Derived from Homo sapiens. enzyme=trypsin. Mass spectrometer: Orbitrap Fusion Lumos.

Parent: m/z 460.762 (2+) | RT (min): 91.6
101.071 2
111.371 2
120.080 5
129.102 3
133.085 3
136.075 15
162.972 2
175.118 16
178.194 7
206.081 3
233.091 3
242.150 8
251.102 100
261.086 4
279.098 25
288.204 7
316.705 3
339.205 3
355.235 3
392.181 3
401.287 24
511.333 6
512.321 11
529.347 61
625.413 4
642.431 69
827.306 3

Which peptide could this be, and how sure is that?
DYLQLLR (99%)

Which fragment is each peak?
y1: 175.118
y2: 288.204
y3: 401.287
y4: 529.347
y5: 642.431
b2: 279.098
b3: 392.181
y4-H2O: 511.333
y4-NH3: 512.321
b2-H2O: 261.086
a2: 251.102
internal-LQ: 242.150
internal-LQL: 355.235
imm. Q: 101.071
imm. Y: 136.075